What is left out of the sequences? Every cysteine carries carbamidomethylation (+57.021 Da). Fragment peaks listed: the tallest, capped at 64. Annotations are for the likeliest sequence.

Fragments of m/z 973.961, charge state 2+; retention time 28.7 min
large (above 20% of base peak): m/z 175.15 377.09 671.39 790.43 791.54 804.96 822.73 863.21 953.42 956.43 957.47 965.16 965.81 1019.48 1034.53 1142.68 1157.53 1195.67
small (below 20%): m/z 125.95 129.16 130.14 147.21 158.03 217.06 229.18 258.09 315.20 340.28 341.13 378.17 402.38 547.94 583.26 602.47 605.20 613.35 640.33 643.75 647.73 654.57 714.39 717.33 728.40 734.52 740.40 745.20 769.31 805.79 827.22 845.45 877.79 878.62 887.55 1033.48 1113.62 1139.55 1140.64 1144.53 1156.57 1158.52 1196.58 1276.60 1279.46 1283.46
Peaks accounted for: 175.15 -> y1 +R; 377.09 -> y3 +AM; 790.43 -> y8; 1019.48 -> y11 +GGD; 1276.60 -> y13 +KE; 671.39 -> b6; 1157.53 -> b11; 728.40 -> b15++; 1139.55 -> b11-H2O; 258.09 -> a2; 315.20 -> a3; 965.16 -> precursor-H2O++; 378.17 -> y3 13C; 791.54 -> y8 13C; 1158.52 -> b11 13C
Shortlist:
- WVGRGDKEGGDGAAVDAMR 0.90
Modifications: none | Chemical formula: C80H127N27O28S | Calculated mass: 1945.9065 Da | Share of listed intensity explained: 42% | Bonds covered: 6 of 18 | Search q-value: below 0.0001 | Taxon: Mycolicibacterium smegmatis | Order taken from the database: W1-D6, K7-E8, G9-D11, G12-V15, A17-M18

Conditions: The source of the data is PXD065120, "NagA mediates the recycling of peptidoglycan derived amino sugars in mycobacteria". Sampled organism(s): Mycolicibacterium smegmatis. The sample: material: whole cells; medium: Middlebrook 7H9; time: mid-exponential phase (OD600 0.8); genotype: nagA deletion mutant. The peptides come from proteins digested with trypsin. Which instrument? Orbitrap Fusion. Fragment tolerance: 0.5 m/z.